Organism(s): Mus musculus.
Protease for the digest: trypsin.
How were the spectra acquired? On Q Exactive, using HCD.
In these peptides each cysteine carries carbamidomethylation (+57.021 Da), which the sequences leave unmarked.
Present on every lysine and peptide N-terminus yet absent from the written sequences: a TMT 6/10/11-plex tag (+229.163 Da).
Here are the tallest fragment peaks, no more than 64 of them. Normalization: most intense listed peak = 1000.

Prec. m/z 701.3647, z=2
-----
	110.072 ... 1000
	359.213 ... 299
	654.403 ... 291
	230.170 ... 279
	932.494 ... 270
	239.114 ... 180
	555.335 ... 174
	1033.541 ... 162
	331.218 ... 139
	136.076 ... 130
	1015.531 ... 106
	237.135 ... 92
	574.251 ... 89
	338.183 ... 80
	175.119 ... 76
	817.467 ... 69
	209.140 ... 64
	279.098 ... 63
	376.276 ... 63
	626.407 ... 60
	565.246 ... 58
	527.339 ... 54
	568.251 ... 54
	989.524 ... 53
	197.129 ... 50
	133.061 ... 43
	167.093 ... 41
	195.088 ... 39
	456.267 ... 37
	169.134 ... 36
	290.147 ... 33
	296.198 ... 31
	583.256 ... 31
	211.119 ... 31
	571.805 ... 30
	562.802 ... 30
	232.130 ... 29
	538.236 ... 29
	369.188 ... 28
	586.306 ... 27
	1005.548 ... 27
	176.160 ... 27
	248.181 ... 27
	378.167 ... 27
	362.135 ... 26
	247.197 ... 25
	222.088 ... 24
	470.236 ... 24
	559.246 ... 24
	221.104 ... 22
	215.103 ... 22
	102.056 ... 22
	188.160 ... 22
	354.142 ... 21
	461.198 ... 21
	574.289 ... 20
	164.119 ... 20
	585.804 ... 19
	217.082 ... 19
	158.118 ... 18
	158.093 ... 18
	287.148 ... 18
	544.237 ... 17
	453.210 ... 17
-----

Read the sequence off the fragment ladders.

Precursor at m/z 701.3647 and 2+, hence neutral mass 1400.715 Da.

y ions read from the C-terminal end; the starting point is water plus a proton (19.018):
y1 133.061: +114.043 = N
y2 232.130: +99.069 = V
y3 369.188: +137.058 = H
y4 470.236: +101.048 = T
Interval from the last y ion to the full peptide (MH+): 931.49 = a stretch that the mass alone does not identify

b-ion series, N-terminus onward, starting at 1.007 (a proton):
b1 359.213: +358.206 = E with the terminal +229.16
b2 456.267: +97.054 = P
b3 555.335: +99.068 = V
b4 654.403: +99.068 = V
b5 817.467: +163.064 = Y
b6 932.494: +115.027 = D
b7 1033.541: +101.047 = T
How far from the last b ion to MH+ minus water? 350.17 = a stretch that the mass alone does not identify

The match is EPVVYDTHVN (calculated mass 1400.714 Da).

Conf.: confident
Peak assignments:
H immonium 110.072
b1 359.213
b4 654.403
whole tag 230.170
b6 932.494
TH internal 239.114
b3 555.335
b7 1033.541
a1 331.218
Y immonium 136.076
b7-H2O 1015.531
HV internal 237.135
THV internal 338.183
b5 817.467
HV-CO internal 209.140
YD internal 279.098
a4 626.407
a3 527.339
PV internal 197.129
y1 133.061
b2 456.267
PV-CO internal 169.134
PVV internal 296.198
TH-CO internal 211.119
y2 232.130
y3 369.188
b8++ isotope 586.306
a7 1005.548
VYD internal 378.167
y4 470.236
TH-H2O internal 221.104
y2-NH3 215.103
E immonium 102.056
DTH internal 354.142
PVVYD internal 574.289
b8++ 585.804
DT internal 217.082
y4-NH3 453.210